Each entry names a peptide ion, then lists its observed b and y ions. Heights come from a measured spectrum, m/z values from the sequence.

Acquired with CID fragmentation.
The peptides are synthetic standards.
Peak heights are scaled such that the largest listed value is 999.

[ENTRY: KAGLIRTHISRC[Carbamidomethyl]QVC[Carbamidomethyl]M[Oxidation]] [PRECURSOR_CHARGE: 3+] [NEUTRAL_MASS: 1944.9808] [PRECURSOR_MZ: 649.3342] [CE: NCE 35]
200.14,7 <b2>
242.17,5 <b5^2>
257.16,2 <b3>
320.22,4 <b6^2>
326.08,54 <y2>
370.24,7 <b4>
425.15,18 <y3>
435.17,4 <y6^2>
439.27,32 <b8^2>
483.33,13 <b5>
495.81,52 <b9^2>
535.23,23 <y8^2>
539.33,9 <b10^2>
553.21,15 <y4>
617.38,272 <b11^2>
654.29,3 <y10^2>
697.40,17 <b12^2>
713.24,10 <y5>
732.34,36 <y11^2>
740.48,11 <b7>
761.43,60 <b13^2>
788.88,123 <y12^2>
810.96,123 <b14^2>
845.42,274 <y13^2>
869.34,21 <y6>
873.93,531 <y14^2>
877.54,316 <b8>
890.97,157 <b15^2>
909.45,999 <y15^2>
956.37,56 <y7>
990.62,2 <b9>
1069.46,18 <y8>
1077.65,1 <b10>
1206.52,2 <y9>
1307.57,4 <y10>

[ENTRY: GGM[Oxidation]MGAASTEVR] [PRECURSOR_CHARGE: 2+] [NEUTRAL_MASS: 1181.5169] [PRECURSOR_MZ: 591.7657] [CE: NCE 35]
175.12,124 <y1>
262.09,231 <b3>
274.19,546 <y2>
331.68,9 <y6^2>
367.20,3 <y7^2>
393.13,125 <b4>
403.23,286 <y3>
450.15,130 <b5>
461.23,67 <y9^2>
504.28,653 <y4>
521.18,507 <b6>
534.74,945 <y10^2>
662.35,999 <y6>
679.25,317 <b8>
733.38,342 <y7>
780.30,157 <b9>
790.41,842 <y8>
909.34,104 <b10>
921.45,423 <y9>
1008.41,249 <b11>
1068.48,17 <y10>

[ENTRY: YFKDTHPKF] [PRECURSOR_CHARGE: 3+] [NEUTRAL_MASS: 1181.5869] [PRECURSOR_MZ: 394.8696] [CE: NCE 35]
166.09,40 <y1>
196.12,4 <y3^2>
220.12,1 <b3^2>
264.65,22 <y4^2>
294.18,25 <y2>
311.14,40 <b2>
315.17,999 <y5^2>
328.16,4 <b5^2>
372.69,41 <y6^2>
391.23,1 <y3>
396.69,1 <b6^2>
436.73,224 <y7^2>
439.23,31 <b3>
445.21,5 <b7^2>
509.26,69 <b8^2>
510.27,245 <y8^2>
528.29,6 <y4>
554.26,435 <b4>
629.34,25 <y5>
655.31,3 <b5>
744.37,17 <y6>
792.37,13 <b6>
872.46,1 <y7>
889.42,1 <b7>

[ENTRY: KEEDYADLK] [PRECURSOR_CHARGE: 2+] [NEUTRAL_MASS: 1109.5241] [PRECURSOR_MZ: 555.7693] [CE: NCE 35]
258.14,12 <b2>
260.20,488 <y2>
333.14,1 <b5^2>
375.22,10 <y3>
387.19,8 <b3>
426.17,3 <b7^2>
446.26,21 <y4>
491.72,1 <y8^2>
502.21,153 <b4>
609.32,171 <y5>
665.28,14 <b5>
724.35,45 <y6>
736.31,13 <b6>
851.34,999 <b7>
853.39,161 <y7>
964.43,116 <b8>
982.44,299 <y8>

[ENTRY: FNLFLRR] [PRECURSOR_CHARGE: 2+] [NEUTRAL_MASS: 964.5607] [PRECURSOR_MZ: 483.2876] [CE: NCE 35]
175.12,555 <y1>
262.12,999 <b2>
296.19,103 <y4^2>
331.22,112 <y2>
352.73,396 <y5^2>
375.20,295 <b3>
396.23,8 <b6^2>
409.75,355 <y6^2>
444.30,225 <y3>
522.27,47 <b4>
591.37,273 <y4>
635.36,30 <b5>
704.46,136 <y5>
791.46,723 <b6>
818.50,34 <y6>